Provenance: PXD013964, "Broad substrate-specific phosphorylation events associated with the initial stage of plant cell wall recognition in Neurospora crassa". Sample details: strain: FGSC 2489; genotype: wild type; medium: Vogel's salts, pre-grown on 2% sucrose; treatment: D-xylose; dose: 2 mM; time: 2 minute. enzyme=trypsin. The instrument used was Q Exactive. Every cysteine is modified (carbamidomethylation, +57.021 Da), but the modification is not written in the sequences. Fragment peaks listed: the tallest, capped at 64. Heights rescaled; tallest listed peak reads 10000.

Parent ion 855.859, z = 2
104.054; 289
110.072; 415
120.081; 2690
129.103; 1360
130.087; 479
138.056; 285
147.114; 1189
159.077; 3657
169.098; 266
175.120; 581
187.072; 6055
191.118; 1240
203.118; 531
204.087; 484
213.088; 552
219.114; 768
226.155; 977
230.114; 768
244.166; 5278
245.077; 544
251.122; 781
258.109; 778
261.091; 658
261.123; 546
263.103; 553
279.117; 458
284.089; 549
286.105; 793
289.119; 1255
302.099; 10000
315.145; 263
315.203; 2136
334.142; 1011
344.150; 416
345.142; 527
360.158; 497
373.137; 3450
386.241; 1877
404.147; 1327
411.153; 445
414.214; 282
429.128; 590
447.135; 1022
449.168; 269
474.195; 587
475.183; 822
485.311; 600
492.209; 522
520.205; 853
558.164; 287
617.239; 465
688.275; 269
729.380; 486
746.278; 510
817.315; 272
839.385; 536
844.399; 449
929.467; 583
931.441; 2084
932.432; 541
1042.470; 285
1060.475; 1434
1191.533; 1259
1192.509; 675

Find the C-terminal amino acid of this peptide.
That is lysine (K).

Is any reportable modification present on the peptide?
None to report.

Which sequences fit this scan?
DADAFMESDDEVAAPK (99%)

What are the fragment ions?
[(302.099, "b3"), (187.072, "b2"), (244.166, "y2"), (159.077, "a2"), (373.137, "b4"), (120.081, "F immonium"), (315.203, "y3"), (931.441, "y9"), (386.241, "y4"), (1060.475, "y10"), (129.103, "y1-H2O"), (1191.533, "y11"), (191.118, "int. AF-CO"), (147.114, "y1"), (447.135, "int. ESDD"), (334.142, "int. DAF"), (226.155, "y2-H2O"), (520.205, "b5"), (251.122, "int. FM-CO"), (258.109, "int. ADA"), (219.114, "int. AF"), (261.091, "int. ME"), (485.311, "y5"), (284.089, "b3-H2O"), (245.077, "int. DE"), (345.142, "a4"), (492.209, "a5"), (729.380, "y7"), (130.087, "y1-NH3"), (279.117, "int. FM"), (844.399, "y8"), (104.054, "M immonium"), (1042.470, "y10-H2O"), (169.098, "int. AP")]

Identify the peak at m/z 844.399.
m/z 844.399 is assigned as y8, that is, the last 8 residues (DDEVAAPK), charge 1+.

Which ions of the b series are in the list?
b2, b3, b4 and b5.

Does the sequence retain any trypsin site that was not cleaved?
None present.

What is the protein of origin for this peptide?
Eukaryotic translation initiation factor 3 subunit C (nip-1, Q7SBD4), residues 203 to 218.